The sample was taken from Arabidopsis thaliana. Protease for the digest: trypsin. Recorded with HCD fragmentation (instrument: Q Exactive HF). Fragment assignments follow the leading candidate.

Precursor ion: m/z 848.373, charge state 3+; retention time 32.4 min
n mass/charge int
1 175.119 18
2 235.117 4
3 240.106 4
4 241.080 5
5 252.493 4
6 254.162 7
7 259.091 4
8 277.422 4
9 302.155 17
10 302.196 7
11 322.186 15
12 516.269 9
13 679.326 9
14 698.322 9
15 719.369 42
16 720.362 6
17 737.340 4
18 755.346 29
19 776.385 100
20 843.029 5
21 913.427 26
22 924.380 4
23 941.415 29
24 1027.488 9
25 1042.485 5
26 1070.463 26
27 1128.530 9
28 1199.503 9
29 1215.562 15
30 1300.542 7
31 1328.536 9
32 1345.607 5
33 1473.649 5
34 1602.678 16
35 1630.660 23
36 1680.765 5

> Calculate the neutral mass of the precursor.
The expression (m/z − 1.00728) × 3 evaluates to 2542.097 Da.

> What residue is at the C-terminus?
Arginine, i.e. R.

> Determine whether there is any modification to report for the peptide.
Yep: carbamidomethylation on H20.

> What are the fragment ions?
mz,ion
175.119,y1 +R
322.186,y2 +F
516.269,y3 +H(cam)
679.326,y4 +Y
776.385,y5 +P
913.427,y6 +H
1027.488,y7 +N
1128.530,y8 +T
1215.562,y9 +S
1473.649,y11 +EE
737.340,y11++
1602.678,y12 +E
254.162,b2 +RP
698.322,b8
755.346,b9 +G
941.415,b10 +W
1070.463,b11 +E
1199.503,b12 +E
1328.536,b13 +E
1630.660,b16 +STN
924.380,b10-NH3
235.117,int. HP
241.080,int. EE-H2O
259.091,int. EE

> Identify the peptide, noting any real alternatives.
RPGGGSGEGWEEESTNHPYH(cam)FR
Confidence: strong, 90%
Alternative assignments: n/a

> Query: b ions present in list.
b2, b8, b9, b10, b11, b12, b13 and b16.

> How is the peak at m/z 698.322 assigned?
It is b8 at m/z 698.322: the first 8 residues (RPGGGSGE), charge 1+.